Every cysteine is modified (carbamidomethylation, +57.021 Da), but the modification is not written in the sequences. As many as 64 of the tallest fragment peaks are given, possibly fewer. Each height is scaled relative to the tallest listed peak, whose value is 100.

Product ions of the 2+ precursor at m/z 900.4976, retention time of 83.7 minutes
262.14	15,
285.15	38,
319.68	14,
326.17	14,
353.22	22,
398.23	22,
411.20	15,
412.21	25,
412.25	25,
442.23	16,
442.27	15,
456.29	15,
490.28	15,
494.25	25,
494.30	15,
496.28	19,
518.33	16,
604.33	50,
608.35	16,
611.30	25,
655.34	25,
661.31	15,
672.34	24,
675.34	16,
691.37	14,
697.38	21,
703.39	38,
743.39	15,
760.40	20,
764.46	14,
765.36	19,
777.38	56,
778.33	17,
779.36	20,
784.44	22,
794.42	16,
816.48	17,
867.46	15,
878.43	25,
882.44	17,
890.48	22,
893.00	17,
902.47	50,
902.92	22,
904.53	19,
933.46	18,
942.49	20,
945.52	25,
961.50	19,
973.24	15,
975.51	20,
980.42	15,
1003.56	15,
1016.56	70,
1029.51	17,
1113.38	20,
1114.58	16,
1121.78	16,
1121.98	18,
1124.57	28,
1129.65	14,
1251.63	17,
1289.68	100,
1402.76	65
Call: VNALLCLAELVQTLDK
Assignment confidence: 0.99
Modifications: only the fixed ones
Formula: C79H138N20O25S
Calculated mass: 1798.9863 Da
Precursor error: -3.1 ppm
Matched intensity: 33%
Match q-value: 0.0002
Neutral mass: 1798.981 Da
Peaks accounted for: 1289.68 y11, 1016.56 y9, 1402.76 y12, 604.33 y5, 285.15 b3, 703.39 y6, 412.25 internal NALL, 945.52 y8, 784.44 b7, 816.48 y7, 262.14 y2, 494.30 b5-NH3, 1129.65 y10

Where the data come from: The origin of the sample is Arabidopsis thaliana. Sample details: extract: IgG bead affinity purification, in-gel tryptic digest. Proteins were proteolysed with trypsin. Recorded on maXis.